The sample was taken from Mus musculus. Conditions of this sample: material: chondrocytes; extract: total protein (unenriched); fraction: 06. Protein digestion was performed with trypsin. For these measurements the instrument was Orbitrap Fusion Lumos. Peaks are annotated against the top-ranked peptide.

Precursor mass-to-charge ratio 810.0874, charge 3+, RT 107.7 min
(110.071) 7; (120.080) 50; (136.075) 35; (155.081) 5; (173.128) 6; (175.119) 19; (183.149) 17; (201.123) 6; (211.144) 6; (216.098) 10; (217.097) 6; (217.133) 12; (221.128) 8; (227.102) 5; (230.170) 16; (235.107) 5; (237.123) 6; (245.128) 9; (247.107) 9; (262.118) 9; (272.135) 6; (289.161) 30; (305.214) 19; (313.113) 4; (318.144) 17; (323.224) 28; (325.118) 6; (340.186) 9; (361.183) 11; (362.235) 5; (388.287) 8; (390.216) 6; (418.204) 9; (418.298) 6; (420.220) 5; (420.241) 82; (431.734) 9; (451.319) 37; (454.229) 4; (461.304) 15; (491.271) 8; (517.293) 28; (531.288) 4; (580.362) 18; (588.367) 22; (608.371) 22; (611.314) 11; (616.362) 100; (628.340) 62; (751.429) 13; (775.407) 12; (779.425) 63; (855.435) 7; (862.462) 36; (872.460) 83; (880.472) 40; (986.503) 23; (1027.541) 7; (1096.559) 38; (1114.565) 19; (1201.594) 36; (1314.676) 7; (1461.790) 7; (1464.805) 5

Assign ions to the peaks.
[(175.119, "y1"), (289.161, "y2"), (418.204, "y3"), (531.288, "y4"), (628.340, "y5"), (775.407, "y6"), (872.460, "y7"), (986.503, "y8"), (1201.594, "y10"), (420.241, "b1"), (517.293, "b2"), (616.362, "b3"), (779.425, "b4"), (880.472, "b5"), (1027.541, "b6"), (1114.565, "b7"), (1314.676, "b9"), (272.135, "y2-NH3"), (611.314, "y5-NH3"), (855.435, "y7-NH3"), (862.462, "b5-H2O"), (1096.559, "b7-H2O"), (588.367, "a3"), (751.429, "a4"), (173.128, "SI-CO internal"), (183.149, "PI-CO internal"), (201.123, "SI internal"), (211.144, "PI internal"), (216.098, "SQ internal"), (217.097, "FS-H2O internal"), (217.133, "PF-CO internal"), (235.107, "FS internal"), (245.128, "PF internal"), (340.186, "PIE internal"), (454.229, "PIEN internal"), (120.080, "Imm-F"), (136.075, "Imm-Y"), (305.214, "whole tag")]

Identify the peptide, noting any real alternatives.
1) (tmtpro)-DPVYTFSISQNPFPIENR, probability 99%

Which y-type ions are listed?
y1, y2, y3, y4, y5, y6, y7, y8 and y10.

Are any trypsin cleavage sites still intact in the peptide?
Missed sites: 0.

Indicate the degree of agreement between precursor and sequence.
Since the calculated m/z is 810.0871, the error works out to +0.4 ppm.